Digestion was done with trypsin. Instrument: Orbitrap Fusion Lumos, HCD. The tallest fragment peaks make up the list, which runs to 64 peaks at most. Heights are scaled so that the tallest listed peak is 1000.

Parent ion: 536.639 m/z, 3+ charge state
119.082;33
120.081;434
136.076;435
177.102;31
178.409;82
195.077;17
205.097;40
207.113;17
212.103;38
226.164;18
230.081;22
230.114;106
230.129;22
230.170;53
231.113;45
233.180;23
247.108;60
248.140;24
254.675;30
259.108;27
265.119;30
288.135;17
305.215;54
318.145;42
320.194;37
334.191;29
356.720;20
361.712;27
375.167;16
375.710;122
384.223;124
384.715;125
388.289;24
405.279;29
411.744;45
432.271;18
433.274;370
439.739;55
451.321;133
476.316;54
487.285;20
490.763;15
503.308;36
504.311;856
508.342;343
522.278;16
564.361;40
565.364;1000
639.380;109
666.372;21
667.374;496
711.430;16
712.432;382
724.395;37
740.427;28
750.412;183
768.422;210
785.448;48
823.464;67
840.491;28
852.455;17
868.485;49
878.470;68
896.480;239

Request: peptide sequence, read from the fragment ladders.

A neutral mass of 1606.895 Da follows from the precursor at m/z 536.639 with charge 3+.

The y series goes from the C-terminus, and its starting value is water plus a proton (19.018):
y1 451.321: +432.303 = K(+304.21)
y2 508.342: +57.021 = G
y3 565.364: +57.022 = G
y4 712.432: +147.068 = F
y5 840.491: +128.059 = Q
The gap from the last y ion to the whole peptide (MH+) is 767.41, which corresponds to a gap of unknown composition

b ions: N-terminus first, starting mass one proton (1.007):
b1 433.274: +432.267 = Q with the terminal +304.21
b2 504.311: +71.037 = A
b3 667.374: +163.063 = Y
b4 768.422: +101.048 = T
b5 896.480: +128.058 = Q

Sequence matched: [+304.2071]-QAYTQFGGK[+304.2071] (theoretical mass 1606.896 Da).

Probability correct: 99%
Peak annotations:
120.081 Imm-F
136.076 Imm-Y
177.102 FG-CO internal
205.097 FG internal
212.103 TQ-H2O internal
226.164 y1++
230.114 TQ internal
247.108 YT-H2O internal
254.675 y2++
265.119 YT internal
305.215 tag ion
356.720 y4++
405.279 a1+
433.274 b1+
451.321 y1+
476.316 a2+
487.285 b2-NH3+
504.311 b2+
508.342 y2+
565.364 y3+
639.380 a3+
667.374 b3+
712.432 y4+
740.427 a4+
750.412 b4-H2O+
768.422 b4+
823.464 y5-NH3+
840.491 y5+
868.485 a5+
878.470 b5-H2O+
896.480 b5+